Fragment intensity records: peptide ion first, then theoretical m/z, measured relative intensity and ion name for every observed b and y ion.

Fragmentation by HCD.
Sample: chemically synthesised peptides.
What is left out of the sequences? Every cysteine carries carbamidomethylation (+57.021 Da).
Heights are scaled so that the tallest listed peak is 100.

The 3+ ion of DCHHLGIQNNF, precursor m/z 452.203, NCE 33
166.086 100 y1
275.595 2 b4(2+)
276.065 7 b2
280.129 4 y2
332.137 6 b5(2+)
360.648 63 b6(2+)
394.172 2 y3
413.124 15 b3
417.190 56 b7(2+)
481.219 48 b8(2+)
538.241 23 b9(2+)
550.183 29 b4
595.262 2 b10(2+)
663.267 19 b5
720.288 59 b6
833.372 24 b7
961.431 4 b8

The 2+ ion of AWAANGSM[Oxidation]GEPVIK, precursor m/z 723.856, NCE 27
147.113 20 y1
258.124 100 b2
260.197 20 y2
329.161 78 b3
359.265 2 y3
400.198 18 b4
456.318 78 y4
514.241 7 b5
524.261 14 y10(2+)
559.779 7 y11(2+)
571.262 3 b6
585.361 3 y5
595.298 15 y12(2+)
642.382 20 y6
658.294 1 b7
688.337 6 y13(2+)
789.417 17 y7
805.330 2 b8
862.351 1 b9
876.450 19 y8
933.471 53 y9
991.394 9 b10
1047.514 63 y10
1118.551 53 y11
1187.515 3 b12
1189.588 61 y12
1300.599 3 b13

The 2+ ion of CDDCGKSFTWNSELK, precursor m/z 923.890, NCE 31
147.113 40 y1
260.197 64 y2
276.065 32 b2
389.239 15 y3
391.092 52 b3
476.271 36 y4
536.197 3 b9(2+)
551.122 25 b4
590.314 44 y5
608.144 22 b5
629.237 4 b10(2+)
686.258 6 b11(2+)
728.848 60 y12(2+)
736.239 19 b6
776.394 33 y6
786.362 52 y13(2+)
794.296 6 b13(2+)
823.271 18 b7
843.875 15 y14(2+)
850.838 4 b14(2+)
877.441 40 y7
970.339 15 b8
1024.510 38 y8
1071.387 18 b9
1111.542 100 y9
1239.637 6 y10
1257.466 12 b10
1296.658 31 y11
1371.509 4 b11
1587.584 12 b13

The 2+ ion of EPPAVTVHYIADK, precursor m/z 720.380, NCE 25
147.113 22 y1
227.103 22 b2
333.177 11 y3
494.261 7 b5
607.332 100 y11(2+)
655.859 43 y12(2+)
746.383 24 y6
946.499 68 y8
1045.568 12 y9
1213.658 65 y11

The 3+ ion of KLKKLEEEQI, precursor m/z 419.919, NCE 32
132.102 83 y1
242.186 33 b2
260.160 3 y2
370.281 25 b3
370.755 9 b6(2+)
435.276 34 b7(2+)
498.376 11 b4
499.798 100 b8(2+)
563.827 53 b9(2+)
611.460 13 b5
740.503 26 b6
869.545 17 b7

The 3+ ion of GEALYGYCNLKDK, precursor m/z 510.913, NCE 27
147.113 8 y1
187.071 36 b2
258.108 30 b3
262.140 6 y2
371.193 4 b4
389.200 3 y6(2+)
390.235 3 y3
470.731 7 y7(2+)
499.242 41 y8(2+)
580.774 100 y9(2+)
617.362 4 y5
637.316 27 y10(2+)
672.834 55 y11(2+)
777.392 12 y6
940.456 6 y7
997.477 18 y8
1160.541 9 y9